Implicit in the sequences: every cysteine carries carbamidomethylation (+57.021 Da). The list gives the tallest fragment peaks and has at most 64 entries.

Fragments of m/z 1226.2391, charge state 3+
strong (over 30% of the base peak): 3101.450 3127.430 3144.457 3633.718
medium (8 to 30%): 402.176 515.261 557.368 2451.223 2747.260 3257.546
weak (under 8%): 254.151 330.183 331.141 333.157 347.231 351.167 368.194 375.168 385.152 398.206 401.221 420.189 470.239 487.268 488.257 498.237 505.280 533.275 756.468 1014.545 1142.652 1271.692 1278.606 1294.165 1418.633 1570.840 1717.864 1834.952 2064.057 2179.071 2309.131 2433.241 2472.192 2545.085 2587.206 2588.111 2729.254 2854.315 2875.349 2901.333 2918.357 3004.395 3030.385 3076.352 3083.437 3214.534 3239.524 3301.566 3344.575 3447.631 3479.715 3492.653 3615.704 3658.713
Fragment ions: {"b3": 333.16, "y3": 347.23, "internal-PEK(+43.01)": 398.21, "b4-18": 402.18, "b4": 420.19, "a5": 505.28, "b5-18": 515.26, "b5": 533.28, "y5": 557.37, "y7": 756.47, "y9": 1014.55, "y10": 1142.65, "y11": 1271.69, "y14": 1570.84, "y16": 1834.95, "y20": 2309.13, "y21": 2472.19, "y22": 2587.21, "y23-18": 2729.25, "y23": 2747.26, "y24-17": 2901.33, "y24": 2918.36, "y25-17": 3030.39, "y26-17": 3127.43, "y26": 3144.46, "y27-18": 3239.52, "y27": 3257.55, "y28": 3344.58}
Candidates:
  ANFSLPEK(+43.01)CDYMDEVTYGELEKEEAQPIVTK, very likely, 90%
Modifications: carbamylation on K8 | Chemical formula: C160H246N38O57S2 | Precursor mass error: -0.2 ppm | From protein: Heterogeneous nuclear ribonucleoprotein U-like protein 2 (HNRNPUL2, Q1KMD3) | Residues: 594-624 | Organism: Homo sapiens | Order taken from the database: A1-F3, P6-E7, M12-V15, T16-Y17, G18-L20, A25-Q26, P27-I28, V29-K31

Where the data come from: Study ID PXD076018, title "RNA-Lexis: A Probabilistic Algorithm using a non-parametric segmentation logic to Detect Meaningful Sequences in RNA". In terms of species, the sample is from Homo sapiens. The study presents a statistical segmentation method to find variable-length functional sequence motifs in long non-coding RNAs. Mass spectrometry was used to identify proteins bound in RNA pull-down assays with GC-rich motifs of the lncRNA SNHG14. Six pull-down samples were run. Proteins were subjected to digestion with trypsin. Acquisition was done on Orbitrap Exploris 480. Fragment m/z values are singly charged equivalents where a charge could be assigned, and as recorded otherwise.